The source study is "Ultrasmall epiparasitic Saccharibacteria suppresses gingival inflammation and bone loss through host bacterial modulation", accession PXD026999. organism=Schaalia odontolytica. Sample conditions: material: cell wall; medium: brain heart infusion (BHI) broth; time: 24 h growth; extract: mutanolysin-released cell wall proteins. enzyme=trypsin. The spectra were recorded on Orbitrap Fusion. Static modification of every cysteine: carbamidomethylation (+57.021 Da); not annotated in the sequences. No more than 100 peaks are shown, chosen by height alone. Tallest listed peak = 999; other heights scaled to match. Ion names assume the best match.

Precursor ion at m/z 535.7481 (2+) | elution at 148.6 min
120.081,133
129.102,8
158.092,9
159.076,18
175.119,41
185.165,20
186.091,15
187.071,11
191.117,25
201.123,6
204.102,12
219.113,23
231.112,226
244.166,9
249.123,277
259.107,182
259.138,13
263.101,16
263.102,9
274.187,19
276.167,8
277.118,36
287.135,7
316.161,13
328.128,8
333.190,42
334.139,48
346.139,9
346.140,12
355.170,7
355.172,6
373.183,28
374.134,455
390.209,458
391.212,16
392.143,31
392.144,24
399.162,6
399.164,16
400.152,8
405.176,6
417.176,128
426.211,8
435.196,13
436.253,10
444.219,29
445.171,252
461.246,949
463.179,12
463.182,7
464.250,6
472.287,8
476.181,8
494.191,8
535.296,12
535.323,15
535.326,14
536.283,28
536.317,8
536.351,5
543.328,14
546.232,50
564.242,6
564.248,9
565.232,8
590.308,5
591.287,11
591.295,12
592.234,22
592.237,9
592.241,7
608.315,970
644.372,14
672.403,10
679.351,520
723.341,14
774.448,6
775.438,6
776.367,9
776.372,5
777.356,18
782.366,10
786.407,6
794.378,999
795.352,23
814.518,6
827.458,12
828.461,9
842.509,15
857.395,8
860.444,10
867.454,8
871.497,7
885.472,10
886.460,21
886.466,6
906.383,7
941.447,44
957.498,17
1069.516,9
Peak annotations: 120.081 [immonium F], 158.092 [y1-NH3], 159.076 [int GT], 175.119 [y1], 187.071 [int DA], 191.117 [int AF-CO], 219.113 [int AF], 249.123 [a2], 259.107 [b2-H2O], 259.138 [y2-NH3], 263.102 [int FD], 276.167 [y2], 277.118 [b2], 287.135 [int AGGT], 316.161 [y3-NH3], 333.190 [y3], 334.139 [int FDA], 373.183 [y4-NH3], 374.134 [b3-H2O], 390.209 [y4], 391.212 [y4 isotope], 392.144 [b3], 405.176 [int DAFA], 444.219 [y5-NH3], 445.171 [b4-H2O], 461.246 [y5], 463.179 [b4], 590.308 [y6-H2O], 591.287 [y6-NH3], 592.234 [b5-H2O], 608.315 [y6], 679.351 [y7], 776.367 [y8-H2O], 777.356 [y8-NH3], 794.378 [y8], 941.447 [y9]
Call: EFDAFAGGTR
Confidence: 99%
Other candidates: none
Modifications: none
Error: -1.1 ppm
Cleavages seen: 9 of 9
Organism: Schaalia odontolytica
Specificity: one end was not made by the enzyme
Order not fixed by the main ion series: none